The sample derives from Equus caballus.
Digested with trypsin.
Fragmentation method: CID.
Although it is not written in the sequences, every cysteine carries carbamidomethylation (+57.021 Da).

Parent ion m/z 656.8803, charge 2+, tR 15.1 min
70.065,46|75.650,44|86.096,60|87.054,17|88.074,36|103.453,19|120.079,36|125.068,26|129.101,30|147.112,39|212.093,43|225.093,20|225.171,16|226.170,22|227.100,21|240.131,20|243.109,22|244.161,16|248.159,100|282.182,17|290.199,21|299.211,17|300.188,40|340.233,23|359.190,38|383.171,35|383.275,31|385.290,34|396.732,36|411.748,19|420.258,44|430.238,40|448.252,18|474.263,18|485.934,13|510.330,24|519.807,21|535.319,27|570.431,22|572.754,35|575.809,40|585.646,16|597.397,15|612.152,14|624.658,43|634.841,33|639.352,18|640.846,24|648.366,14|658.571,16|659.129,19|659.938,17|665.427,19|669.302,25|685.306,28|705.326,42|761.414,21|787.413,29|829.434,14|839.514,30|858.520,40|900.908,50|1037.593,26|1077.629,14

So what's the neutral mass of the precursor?
In daltons, 1311.746, from (m/z − 1.00728) × 2.

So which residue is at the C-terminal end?
It is lysine (K).

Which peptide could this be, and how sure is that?
RLITLQNPETK
Confidence: 99%

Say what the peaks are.
248.159 y2; 86.096 immonium L/I; 70.065 immonium P; 420.258 b7 2+; 147.112 y1; 359.190 y3-H2O; 383.275 b3; 839.514 b7; 129.101 y1-H2O; 290.199 b5-H2O 2+; 411.748 b7-NH3 2+; 474.263 y4; 299.211 b5 2+; 87.054 immonium N; 597.397 b5; 648.366 prec-NH3 2+; 829.434 y7

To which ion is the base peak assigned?
For m/z 248.159, the assignment is y2: the last 2 residues (TK), charge 1+.

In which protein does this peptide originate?
NADH-cytochrome b5 reductase (CYB5R2, F7DV24), residues 43 to 53.

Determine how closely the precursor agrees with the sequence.
The error is -3.8 ppm relative to the theoretical m/z of 656.8828.

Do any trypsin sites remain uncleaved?
1 (after R1).